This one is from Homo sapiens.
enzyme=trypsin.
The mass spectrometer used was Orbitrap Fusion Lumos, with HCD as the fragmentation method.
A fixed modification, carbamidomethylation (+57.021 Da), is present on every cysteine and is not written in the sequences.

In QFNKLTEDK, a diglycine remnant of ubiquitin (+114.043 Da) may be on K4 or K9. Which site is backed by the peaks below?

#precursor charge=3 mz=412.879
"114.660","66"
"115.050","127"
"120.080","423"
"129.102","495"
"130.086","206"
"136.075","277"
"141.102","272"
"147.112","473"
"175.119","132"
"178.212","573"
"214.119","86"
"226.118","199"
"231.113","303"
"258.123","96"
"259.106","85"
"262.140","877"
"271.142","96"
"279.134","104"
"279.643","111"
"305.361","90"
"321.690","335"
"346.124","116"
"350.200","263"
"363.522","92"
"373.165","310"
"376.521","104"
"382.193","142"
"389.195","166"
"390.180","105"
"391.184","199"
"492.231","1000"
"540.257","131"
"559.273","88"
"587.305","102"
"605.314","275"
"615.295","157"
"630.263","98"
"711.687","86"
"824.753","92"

The site turns out to be K4: QFNK[GG]LTEDK. When tested against y1+ at 147.112, y2+ at 262.140 and y4+ at 492.231, the placement at K4 holds and the placement at K9 does not.

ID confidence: 99%
Ions assigned: 120.080 [imm. F]; 129.102 [y1-H2O+]; 130.086 [y1-NH3+]; 147.112 [y1+]; 258.123 [b2-H2O+]; 259.106 [b2-NH3+]; 262.140 [y2+]; 346.124 [internal TED]; 390.180 [b3+]; 391.184 [y3+]; 492.231 [y4+]; 587.305 [y5-H2O+]; 605.314 [y5+]; 615.295 [b4-NH3+]